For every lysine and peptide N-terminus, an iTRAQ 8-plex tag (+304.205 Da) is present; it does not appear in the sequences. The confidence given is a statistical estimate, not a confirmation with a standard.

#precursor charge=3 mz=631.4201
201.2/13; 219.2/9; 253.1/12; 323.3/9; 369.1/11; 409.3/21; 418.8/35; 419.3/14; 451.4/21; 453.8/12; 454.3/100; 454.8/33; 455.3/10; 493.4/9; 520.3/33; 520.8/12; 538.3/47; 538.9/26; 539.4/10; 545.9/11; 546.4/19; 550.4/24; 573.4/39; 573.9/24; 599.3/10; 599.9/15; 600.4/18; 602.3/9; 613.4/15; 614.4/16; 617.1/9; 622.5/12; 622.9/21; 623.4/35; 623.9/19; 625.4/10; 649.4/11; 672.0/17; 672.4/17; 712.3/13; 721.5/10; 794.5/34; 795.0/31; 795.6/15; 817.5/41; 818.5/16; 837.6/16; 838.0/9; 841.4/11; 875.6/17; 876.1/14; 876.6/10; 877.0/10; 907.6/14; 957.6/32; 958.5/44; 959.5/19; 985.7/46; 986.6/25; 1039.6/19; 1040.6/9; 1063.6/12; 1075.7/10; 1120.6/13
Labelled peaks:
451.4 y1
550.4 y2
649.4 y3
817.5 y5
409.3 y5++
985.7 y7
493.4 y7++
418.8 b2++
907.6 b3
454.3 b3++
1075.7 b5
538.3 b5++
622.9 b7++
672.4 b8++
721.5 b9++
818.5 y5 iso1
986.6 y7 iso1
Top candidate: KVAPAPAVVK
How sure: 0.99
PTMs: only the fixed ones
Formula: C67[13C]21H154N21[15N]3O20
Calculated monoisotopic mass: 1891.2387 Da
Precursor mass error: -0.1 ppm
Share of listed intensity explained: 37%
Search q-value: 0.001
Neutral mass: 1891.238 Da
Stretches of unproven order: K1-V2, P4-A5, P6-A7

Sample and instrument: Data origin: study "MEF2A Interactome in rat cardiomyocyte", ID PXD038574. The sample derives from Rattus norvegicus. Sample conditions: strain: Sprague Dawley; material: primary neonatal cardiomyocytes; treatment: anti-Flag immunoprecipitation; medium: DMEM/F12 with 10% fetal bovine serum; mixed conditions: 3 Flag-MEF2A transfected and 3 non-transfected control IPs. Proteolysis: trypsin. Fragmentation was carried out by CID, with Orbitrap Fusion as the instrument. Fragment masses are of low resolution, good to about 0.5 m/z.